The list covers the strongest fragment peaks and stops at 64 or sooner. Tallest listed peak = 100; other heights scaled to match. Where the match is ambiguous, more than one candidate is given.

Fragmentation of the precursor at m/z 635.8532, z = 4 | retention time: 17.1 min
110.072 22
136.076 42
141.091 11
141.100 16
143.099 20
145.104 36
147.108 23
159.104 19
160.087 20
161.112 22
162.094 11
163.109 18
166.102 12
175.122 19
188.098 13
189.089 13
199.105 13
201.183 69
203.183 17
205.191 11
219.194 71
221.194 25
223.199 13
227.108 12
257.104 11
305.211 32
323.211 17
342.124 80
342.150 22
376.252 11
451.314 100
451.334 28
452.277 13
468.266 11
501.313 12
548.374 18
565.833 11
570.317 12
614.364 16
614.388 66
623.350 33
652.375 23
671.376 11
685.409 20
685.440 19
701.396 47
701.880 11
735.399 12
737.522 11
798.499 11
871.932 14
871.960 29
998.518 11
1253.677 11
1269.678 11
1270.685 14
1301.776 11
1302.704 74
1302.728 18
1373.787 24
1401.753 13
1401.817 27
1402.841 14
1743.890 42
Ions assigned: {"y1": 451.314, "y2": 614.388, "y3": 685.409, "y4": 798.499, "y7²⁺": 570.317, "b1": 737.522, "b3²⁺": 501.313, "b4²⁺": 565.833, "b5²⁺": 623.350, "b6": 1302.704, "b7²⁺": 701.396, "b10²⁺": 871.960, "immonium Y": 136.076, "intact tag": 305.211}
Peptide: [iTRAQ8plex]-K[iTRAQ8plex]YTEN[Deamidated]GVPEDLAYK[iTRAQ8plex]
Confidence in the match: high, 99%
Other candidates: none found
PTMs: an iTRAQ 8-plex tag on the N-terminus, an iTRAQ 8-plex tag on K1, deamidation on N5 and an iTRAQ 8-plex tag on K14
Chemical formula: C94[13C]21H182N25[15N]3O35
Calculated mass: 2539.3938 Da
Precursor error: -4.0 ppm
Share of listed intensity explained: 33%
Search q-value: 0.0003

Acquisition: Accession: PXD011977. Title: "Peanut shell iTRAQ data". The sample analysed here came from Arachis hypogaea. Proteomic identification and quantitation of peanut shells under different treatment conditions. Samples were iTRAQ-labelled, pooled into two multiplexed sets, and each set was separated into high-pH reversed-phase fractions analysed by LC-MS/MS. Sample conditions: run type: fraction series; material: shell; extract: high-pH reversed-phase peptide fraction; itraq channels: mixed treatment conditions. The proteins underwent trypsin digestion. The instrument in this experiment was TripleTOF 5600.